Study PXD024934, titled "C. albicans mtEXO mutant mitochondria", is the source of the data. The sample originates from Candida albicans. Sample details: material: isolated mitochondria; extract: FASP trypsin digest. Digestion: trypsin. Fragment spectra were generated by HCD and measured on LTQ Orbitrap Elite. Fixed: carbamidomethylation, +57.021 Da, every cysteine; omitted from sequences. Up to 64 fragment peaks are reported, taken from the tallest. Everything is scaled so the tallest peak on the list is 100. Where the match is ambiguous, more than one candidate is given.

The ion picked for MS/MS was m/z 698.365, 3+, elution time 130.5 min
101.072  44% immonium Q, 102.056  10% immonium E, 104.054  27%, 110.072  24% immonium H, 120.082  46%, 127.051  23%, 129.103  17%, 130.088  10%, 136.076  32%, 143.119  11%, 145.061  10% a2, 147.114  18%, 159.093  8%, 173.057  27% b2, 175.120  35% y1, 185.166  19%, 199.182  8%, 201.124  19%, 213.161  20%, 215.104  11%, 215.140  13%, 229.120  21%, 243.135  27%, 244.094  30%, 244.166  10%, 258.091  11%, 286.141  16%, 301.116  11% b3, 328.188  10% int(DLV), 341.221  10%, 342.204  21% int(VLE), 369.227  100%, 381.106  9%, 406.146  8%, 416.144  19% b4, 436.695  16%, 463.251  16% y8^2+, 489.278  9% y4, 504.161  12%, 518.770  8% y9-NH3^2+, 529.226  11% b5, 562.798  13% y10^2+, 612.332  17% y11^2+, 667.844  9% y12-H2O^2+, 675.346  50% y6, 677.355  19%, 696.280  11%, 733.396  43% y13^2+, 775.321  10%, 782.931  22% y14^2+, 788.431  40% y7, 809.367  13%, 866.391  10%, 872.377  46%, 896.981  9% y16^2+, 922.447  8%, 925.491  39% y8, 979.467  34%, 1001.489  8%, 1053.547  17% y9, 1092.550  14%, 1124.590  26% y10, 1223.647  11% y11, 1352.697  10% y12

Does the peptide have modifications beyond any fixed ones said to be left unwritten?
No, there is none to report.

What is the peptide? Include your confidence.
GDQDLVLEVAQHLGENTVR, probability 99%

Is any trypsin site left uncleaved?
None were missed.

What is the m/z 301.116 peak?
What appears at m/z 301.116 is b3, namely the first 3 residues (GDQ), charge 1+.

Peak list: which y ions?
y1, y4, y6, y7, y8, y9, y10, y11, y12, y13, y14 and y16.